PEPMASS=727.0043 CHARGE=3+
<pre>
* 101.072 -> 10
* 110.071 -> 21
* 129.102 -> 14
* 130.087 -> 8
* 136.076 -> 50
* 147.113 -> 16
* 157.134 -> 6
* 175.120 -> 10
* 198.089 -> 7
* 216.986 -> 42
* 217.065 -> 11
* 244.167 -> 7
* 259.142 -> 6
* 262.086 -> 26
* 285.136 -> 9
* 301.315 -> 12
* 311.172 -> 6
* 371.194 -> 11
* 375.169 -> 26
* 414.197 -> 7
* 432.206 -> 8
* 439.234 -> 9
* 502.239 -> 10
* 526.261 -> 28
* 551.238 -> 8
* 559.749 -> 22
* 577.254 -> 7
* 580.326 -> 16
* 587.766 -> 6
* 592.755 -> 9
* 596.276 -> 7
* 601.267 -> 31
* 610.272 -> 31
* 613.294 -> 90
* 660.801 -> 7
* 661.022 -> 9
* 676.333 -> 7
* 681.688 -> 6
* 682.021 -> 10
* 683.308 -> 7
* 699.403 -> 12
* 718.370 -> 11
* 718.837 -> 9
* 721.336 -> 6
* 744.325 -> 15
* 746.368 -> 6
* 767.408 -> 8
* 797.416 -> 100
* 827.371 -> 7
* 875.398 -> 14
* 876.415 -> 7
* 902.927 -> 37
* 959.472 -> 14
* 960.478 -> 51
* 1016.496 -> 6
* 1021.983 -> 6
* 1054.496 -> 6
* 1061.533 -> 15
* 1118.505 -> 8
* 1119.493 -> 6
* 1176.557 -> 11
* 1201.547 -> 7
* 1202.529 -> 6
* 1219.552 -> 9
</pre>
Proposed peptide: M[+15.9949]NISRQEQDTYALSSYTR (high)
Chemical formula: C90H143N27O34S
Calculated mass: 2178.0011 Da
Explained intensity: 68%
Bonds covered: 13 of 17
Protein match: Acetyl-CoA acetyltransferase, mitochondrial (Acat1, Q8QZT1)
Residues: 201-218
Measured neutral mass: 2177.991 Da
Order not fixed by the main ion series: S4-Q6, A12-L13, Y16-T17
Peak labels:
<pre>
* 101.072 -> 10 imm(Q)
* 110.071 -> 21 ?
* 129.102 -> 14 ?
* 130.087 -> 8 ?
* 136.076 -> 50 imm(Y)
* 147.113 -> 16 ?
* 157.134 -> 6 ?
* 175.120 -> 10 y1
* 198.089 -> 7 b2-CH4SO
* 216.986 -> 42 ?
* 217.065 -> 11 ?
* 244.167 -> 7 ?
* 259.142 -> 6 y2-NH3
* 262.086 -> 26 b2
* 285.136 -> 9 ?
* 301.315 -> 12 ?
* 311.172 -> 6 b3-CH4SO
* 371.194 -> 11 ?
* 375.169 -> 26 b3
* 414.197 -> 7 ?
* 432.206 -> 8 ?
* 439.234 -> 9 y3
* 502.239 -> 10 b8^2
* 526.261 -> 28 y4
* 551.238 -> 8 b9-NH3^2
* 559.749 -> 22 b9^2
* 577.254 -> 7 ?
* 580.326 -> 16 ?
* 587.766 -> 6 ?
* 592.755 -> 9 ?
* 596.276 -> 7 y5-NH3
* 601.267 -> 31 b5-NH3
* 610.272 -> 31 b10^2
* 613.294 -> 90 y5
* 660.801 -> 7 ?
* 661.022 -> 9 ?
* 676.333 -> 7 ?
* 681.688 -> 6 ?
* 682.021 -> 10 ?
* 683.308 -> 7 ?
* 699.403 -> 12 ?
* 718.370 -> 11 a6
* 718.837 -> 9 ?
* 721.336 -> 6 prec-NH3^3
* 744.325 -> 15 ?
* 746.368 -> 6 b6
* 767.408 -> 8 ?
* 797.416 -> 100 y7
* 827.371 -> 7 b14^2
* 875.398 -> 14 b7
* 876.415 -> 7 ?
* 902.927 -> 37 y15^2
* 959.472 -> 14 y16^2
* 960.478 -> 51 y8
* 1016.496 -> 6 y17^2
* 1021.983 -> 6 ?
* 1054.496 -> 6 b9-CH4SO
* 1061.533 -> 15 y9
* 1118.505 -> 8 b9
* 1119.493 -> 6 ?
* 1176.557 -> 11 y10
* 1201.547 -> 7 b10-H2O
* 1202.529 -> 6 b10-NH3
* 1219.552 -> 9 b10
</pre>

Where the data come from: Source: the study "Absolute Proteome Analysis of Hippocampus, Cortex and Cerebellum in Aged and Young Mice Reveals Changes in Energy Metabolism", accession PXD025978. Species: Mus musculus. Sample details: strain: C57BL/10J; extract: SDS lysate, MED FASP LysC and trypsin digest. Protein cleavage by trypsin. Peptides were fragmented with HCD and the spectra were recorded on Q Exactive HF.